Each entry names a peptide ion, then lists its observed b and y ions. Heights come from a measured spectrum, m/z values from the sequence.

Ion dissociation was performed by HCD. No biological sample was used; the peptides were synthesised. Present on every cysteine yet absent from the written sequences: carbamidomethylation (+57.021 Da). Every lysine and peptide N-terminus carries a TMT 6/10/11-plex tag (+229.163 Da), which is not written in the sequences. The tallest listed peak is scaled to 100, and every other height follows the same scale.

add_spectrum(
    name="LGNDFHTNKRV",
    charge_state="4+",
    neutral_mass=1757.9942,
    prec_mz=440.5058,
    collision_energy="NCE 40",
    mz=[118.086, 274.187, 316.226, 328.536, 343.254, 373.248, 377.559, 400.276, 423.772, 492.301, 514.319, 565.835, 623.349, 629.346, 708.881, 745.488, 776.414, 846.536],
    intensity=[2, 4, 3, 29, 55, 18, 2, 60, 94, 44, 48, 6, 3, 100, 3, 1, 7, 2],
    ann=["y1", "y2", "y3(2+)", "y6(3+)", "b1", "y4(2+)", "y7(3+)", "b2", "y5(2+)", "y6(2+)", "b3", "y7(2+)", "y8(2+)", "b4", "y10(2+)", "y4", "b5", "y5"]
)

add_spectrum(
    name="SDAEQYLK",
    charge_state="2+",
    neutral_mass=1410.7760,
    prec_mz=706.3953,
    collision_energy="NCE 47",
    mz=[317.202, 376.276, 432.229, 489.360, 503.266, 632.309, 652.423, 760.367, 780.482, 923.431],
    intensity=[20, 45, 100, 18, 28, 54, 11, 35, 5, 7],
    ann=["b1", "y1", "b2", "y2", "b3", "b4", "y3", "b5", "y4", "b6"]
)

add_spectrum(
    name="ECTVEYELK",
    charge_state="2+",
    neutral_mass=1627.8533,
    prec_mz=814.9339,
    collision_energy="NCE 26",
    mz=[359.213, 376.276, 489.360, 519.243, 618.402, 620.291, 719.360, 781.466, 848.402, 910.508, 1009.577, 1011.465, 1110.624, 1140.508, 1253.592, 1270.655],
    intensity=[72, 96, 93, 35, 43, 42, 67, 78, 98, 70, 33, 38, 35, 100, 51, 68],
    ann=["b1", "y1", "y2", "b2", "y3", "b3", "b4", "y4", "b5", "y5", "y6", "b6", "y7", "b7", "b8", "y8"]
)

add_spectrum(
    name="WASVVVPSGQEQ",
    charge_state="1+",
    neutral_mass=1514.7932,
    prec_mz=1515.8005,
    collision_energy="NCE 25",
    mz=[416.250, 487.287, 574.319, 645.284, 673.387, 744.352, 772.456, 871.524, 968.577, 1029.521, 1055.609, 1112.630, 1240.689, 1369.731],
    intensity=[5, 7, 7, 31, 19, 7, 45, 100, 1, 1, 2, 1, 1, 1],
    ann=["b1", "b2", "b3", "y6", "b4", "y7", "b5", "b6", "b7", "y10", "b8", "b9", "b10", "b11"]
)

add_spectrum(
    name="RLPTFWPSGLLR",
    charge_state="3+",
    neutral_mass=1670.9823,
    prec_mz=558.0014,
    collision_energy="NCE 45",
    mz=[175.119, 193.639, 250.181, 288.203, 298.708, 321.700, 349.232, 386.271, 401.287, 422.766, 458.309, 499.355, 515.805, 545.341, 564.332, 596.408, 607.848, 642.393, 697.456, 828.473, 844.524, 975.541, 1030.604, 1076.589, 1173.641, 1271.710, 1286.726],
    intensity=[75, 30, 3, 7, 4, 4, 16, 26, 2, 12, 17, 6, 15, 47, 4, 2, 5, 100, 12, 15, 14, 5, 5, 2, 5, 2, 1],
    ann=["y1", "b1(2+)", "b2(2+)", "y2", "b3(2+)", "y6(2+)", "b4(2+)", "b1", "y3", "b5(2+)", "y4", "b2", "b6(2+)", "y5", "b7(2+)", "b3", "b8(2+)", "y6", "b4", "y7", "b5", "y8", "b6", "y9", "y10", "b9", "y11"]
)

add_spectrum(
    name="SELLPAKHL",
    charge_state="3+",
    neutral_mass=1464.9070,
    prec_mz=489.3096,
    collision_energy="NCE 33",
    mz=[269.161, 313.713, 317.202, 349.232, 397.758, 446.245, 454.300, 510.842, 559.329, 599.384, 626.419, 667.913, 672.413, 697.456, 794.509, 840.503],
    intensity=[38, 9, 2, 3, 74, 26, 3, 1, 76, 100, 10, 6, 53, 9, 23, 2],
    ann=["y2", "y3(2+)", "b1", "y4(2+)", "y5(2+)", "b2", "y6(2+)", "y7(2+)", "b3", "b7(2+)", "y3", "b8(2+)", "b4", "y4", "y5", "b6"]
)

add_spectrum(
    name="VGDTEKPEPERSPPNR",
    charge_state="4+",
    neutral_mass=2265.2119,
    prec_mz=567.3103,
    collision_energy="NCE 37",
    mz=[175.119, 242.137, 329.239, 363.704, 386.215, 386.260, 476.752, 483.267, 501.287, 512.621, 544.821, 555.635, 566.314, 570.299, 589.318, 589.799, 593.348, 595.325, 602.335, 627.675, 646.667, 657.869, 660.026, 698.041, 706.395, 731.377, 768.428, 770.917, 940.987, 952.496, 969.498],
    intensity=[33, 4, 9, 23, 7, 3, 100, 28, 47, 20, 68, 2, 18, 23, 57, 11, 4, 11, 9, 2, 13, 82, 2, 36, 1, 12, 2, 10, 1, 2, 6],
    ann=["y1", "y4(2+)", "b1", "y6(2+)", "y3", "b2", "y8(2+)", "y4", "b3", "y11(3+)", "b6(2+)", "y12(3+)", "b11(3+)", "y5", "y13(3+)", "y10(2+)", "b7(2+)", "b12(3+)", "b4", "b13(3+)", "y15(3+)", "b8(2+)", "b14(3+)", "b15(3+)", "b9(2+)", "b5", "y11(2+)", "b10(2+)", "y14(2+)", "y8", "y15(2+)"]
)

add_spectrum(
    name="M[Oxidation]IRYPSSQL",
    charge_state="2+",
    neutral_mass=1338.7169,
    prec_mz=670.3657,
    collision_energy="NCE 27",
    mz=[260.160, 347.193, 377.206, 490.290, 497.273, 531.277, 540.789, 604.818, 646.391, 694.341, 809.454, 850.442, 963.526, 993.539],
    intensity=[10, 6, 17, 7, 8, 31, 8, 100, 11, 22, 9, 7, 15, 5],
    ann=["y2", "y3", "b1", "b2", "b6(2+)", "y5", "b7(2+)", "b8(2+)", "b3", "y6", "b4", "y7", "y8", "b6"]
)

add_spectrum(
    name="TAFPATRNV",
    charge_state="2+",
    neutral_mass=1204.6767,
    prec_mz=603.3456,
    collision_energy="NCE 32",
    mz=[232.129, 331.218, 388.230, 402.255, 487.785, 544.806, 549.323, 657.368, 717.413, 804.436, 818.461, 875.473],
    intensity=[12, 33, 7, 45, 88, 40, 100, 55, 40, 26, 19, 45],
    ann=["y2", "b1", "y3", "b2", "b7(2+)", "b8(2+)", "b3", "y6", "b5", "y7", "b6", "y8"]
)

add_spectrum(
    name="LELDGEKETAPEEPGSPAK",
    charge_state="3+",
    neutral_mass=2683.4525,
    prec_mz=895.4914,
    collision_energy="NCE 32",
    mz=[272.686, 343.254, 376.276, 393.240, 447.313, 472.297, 544.366, 570.809, 585.381, 622.369, 631.398, 686.890, 688.419, 700.408, 737.414, 757.429, 772.932, 785.472, 821.459, 885.980, 886.472, 900.001, 914.514, 950.501, 993.033, 1027.538, 1043.557, 1071.054, 1140.610, 1211.647, 1312.695, 1544.857],
    intensity=[9, 28, 45, 11, 8, 32, 76, 9, 9, 7, 14, 22, 16, 60, 30, 2, 59, 100, 2, 17, 50, 5, 14, 27, 8, 2, 3, 2, 34, 5, 3, 4],
    ann=["y3(2+)", "b1", "y1", "y6(2+)", "y2", "b2", "y3", "y9(2+)", "b3", "b7(2+)", "y4", "b8(2+)", "y5", "b4", "b9(2+)", "b5", "b10(2+)", "y6", "b11(2+)", "b12(2+)", "b6", "y13(2+)", "y7", "b13(2+)", "y15(2+)", "b15(2+)", "y8", "b16(2+)", "y9", "y10", "y11", "b10"]
)

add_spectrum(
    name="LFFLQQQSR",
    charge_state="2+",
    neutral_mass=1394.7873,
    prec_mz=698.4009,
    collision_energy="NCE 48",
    mz=[175.119, 262.151, 343.254, 390.210, 490.323, 518.268, 637.391, 646.327, 750.475, 759.411, 878.534, 906.479, 1053.548, 1221.683],
    intensity=[44, 14, 82, 14, 100, 10, 79, 7, 23, 8, 8, 9, 10, 3],
    ann=["y1", "y2", "b1", "y3", "b2", "y4", "b3", "y5", "b4", "y6", "b5", "y7", "y8", "b8"]
)

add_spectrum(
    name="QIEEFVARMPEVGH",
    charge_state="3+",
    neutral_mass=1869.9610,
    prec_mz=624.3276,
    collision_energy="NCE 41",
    mz=[120.081, 156.077, 213.098, 312.167, 358.229, 471.313, 538.262, 600.355, 601.840, 667.360, 715.887, 729.398, 780.408, 829.942, 858.453, 876.466, 896.441, 975.535, 995.509, 1046.572, 1400.663, 1559.809],
    intensity=[16, 100, 37, 5, 20, 12, 4, 13, 14, 5, 2, 21, 28, 4, 5, 15, 3, 5, 3, 4, 1, 1],
    ann=["imm. F", "y1", "y2", "y3", "b1", "b2", "y5", "b3", "b8(2+)", "b9(2+)", "b10(2+)", "b4", "b11(2+)", "b12(2+)", "b13(2+)", "b5", "y8", "b6", "y9", "b7", "y12", "b11"]
)

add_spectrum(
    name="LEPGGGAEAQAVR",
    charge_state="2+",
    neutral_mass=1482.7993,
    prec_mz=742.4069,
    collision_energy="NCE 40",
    mz=[175.119, 274.187, 343.254, 345.224, 472.297, 506.762, 544.320, 569.350, 626.371, 673.363, 683.393, 740.414, 744.400, 801.421, 811.451, 858.443, 915.464, 940.494, 1011.531, 1012.517, 1139.589, 1141.560, 1210.627],
    intensity=[79, 10, 100, 12, 95, 2, 45, 3, 6, 5, 6, 26, 3, 5, 21, 7, 13, 19, 11, 92, 5, 13, 2],
    ann=["y1", "y2", "b1", "y3", "b2", "y11(2+)", "y5", "b3", "b4", "y6", "b5", "b6", "y7", "y8", "b7", "y9", "y10", "b8", "b9", "y11", "b10", "y12", "b11"]
)

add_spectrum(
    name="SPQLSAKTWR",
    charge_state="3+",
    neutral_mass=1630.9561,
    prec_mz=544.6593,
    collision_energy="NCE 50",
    mz=[175.119, 317.202, 361.198, 414.255, 445.774, 462.246, 489.290, 542.314, 545.832, 585.866, 609.861, 636.390, 655.398, 658.388, 742.430, 813.467, 819.504, 890.541, 977.573, 1090.657, 1218.716, 1315.768],
    intensity=[79, 100, 18, 3, 1, 13, 2, 55, 3, 4, 2, 2, 12, 6, 13, 6, 3, 5, 11, 7, 4, 1],
    ann=["y1", "b1", "y2", "b2", "y5(2+)", "y3", "y6(2+)", "b3", "y7(2+)", "b7(2+)", "y8(2+)", "b8(2+)", "b4", "y9(2+)", "b5", "b6", "y4", "y5", "y6", "y7", "y8", "y9"]
)